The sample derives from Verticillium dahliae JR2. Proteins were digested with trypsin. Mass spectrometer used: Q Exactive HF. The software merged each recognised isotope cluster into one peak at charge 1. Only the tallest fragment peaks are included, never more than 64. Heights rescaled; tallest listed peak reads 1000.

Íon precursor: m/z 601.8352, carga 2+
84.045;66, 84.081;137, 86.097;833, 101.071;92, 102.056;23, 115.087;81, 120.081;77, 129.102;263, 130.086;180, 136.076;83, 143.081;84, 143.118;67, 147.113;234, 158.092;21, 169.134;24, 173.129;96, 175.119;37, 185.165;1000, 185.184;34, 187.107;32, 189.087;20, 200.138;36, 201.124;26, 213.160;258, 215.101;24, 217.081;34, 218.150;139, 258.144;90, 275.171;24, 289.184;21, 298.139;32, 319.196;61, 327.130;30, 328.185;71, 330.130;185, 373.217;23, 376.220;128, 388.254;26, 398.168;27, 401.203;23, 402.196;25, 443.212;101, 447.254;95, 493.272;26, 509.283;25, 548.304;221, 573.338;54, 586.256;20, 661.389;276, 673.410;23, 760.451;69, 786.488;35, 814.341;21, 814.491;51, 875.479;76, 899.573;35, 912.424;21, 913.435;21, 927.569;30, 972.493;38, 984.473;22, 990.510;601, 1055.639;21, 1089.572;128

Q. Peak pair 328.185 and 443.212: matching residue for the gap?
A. They sit 115.027 apart, and that matches aspartate (D) (residue mass 115.027).

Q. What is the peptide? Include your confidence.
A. IVDDVITAGTAK, very high

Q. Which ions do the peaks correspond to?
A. 185.165 (a2) | 86.097 (Imm-L/I) | 990.510 (y10) | 661.389 (y7) | 129.102 (y1-H2O) | 213.160 (b2) | 147.113 (y1) | 548.304 (y6) | 330.130 (VDD internal) | 130.086 (y1-NH3) | 218.150 (y2) | 84.081 (Imm-K-NH3) | 1089.572 (y11) | 376.220 (y4) | 443.212 (b4) | 447.254 (y5) | 875.479 (y9) | 328.185 (b3) | 760.451 (y8) | 319.196 (y3) | 972.493 (y10-H2O) | 200.138 (y2-H2O) | 187.107 (VD-CO internal) | 201.124 (y2-NH3) | 215.101 (VD internal)

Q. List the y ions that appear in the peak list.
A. y1, y2, y3, y4, y5, y6, y7, y8, y9, y10 and y11.